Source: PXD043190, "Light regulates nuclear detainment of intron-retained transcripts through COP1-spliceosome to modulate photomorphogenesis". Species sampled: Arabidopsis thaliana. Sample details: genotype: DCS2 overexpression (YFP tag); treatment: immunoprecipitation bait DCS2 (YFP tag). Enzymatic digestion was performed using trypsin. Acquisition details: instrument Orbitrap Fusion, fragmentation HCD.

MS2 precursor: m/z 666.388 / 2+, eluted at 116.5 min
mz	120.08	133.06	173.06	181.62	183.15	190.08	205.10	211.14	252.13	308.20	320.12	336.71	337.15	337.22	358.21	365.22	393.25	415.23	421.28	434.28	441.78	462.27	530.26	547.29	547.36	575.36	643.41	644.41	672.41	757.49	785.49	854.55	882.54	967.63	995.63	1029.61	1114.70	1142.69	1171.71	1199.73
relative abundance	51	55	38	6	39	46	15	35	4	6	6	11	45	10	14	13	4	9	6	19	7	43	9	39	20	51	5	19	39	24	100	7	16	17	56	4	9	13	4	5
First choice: LPPGPIPIPIFGN
Conf.: firm
Intensity explained: 95%
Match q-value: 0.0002
Measured neutral mass: 1330.761 Da
Order not shown by the fragments: L1-P2
Interpreted peaks:
120.08 Imm-F
133.06 y1+
173.06 y2-NH3+
183.15 a2+
190.08 y2+
205.10 internal FG
211.14 b2+
252.13 internal PPG
308.20 b3+
320.12 y3-NH3+
337.15 y3+
337.22 a4+
358.21 internal PIF
365.22 b4+
415.23 internal PIFG
421.28 internal PIPI
434.28 a5+
462.27 b5+
530.26 y5-NH3+
547.29 y5+
547.36 a6+
575.36 b6+
644.41 a7+
672.41 b7+
757.49 a8+
785.49 b8+
854.55 a9+
882.54 b9+
967.63 a10+
995.63 b10+
1114.70 a11+
1142.69 b11+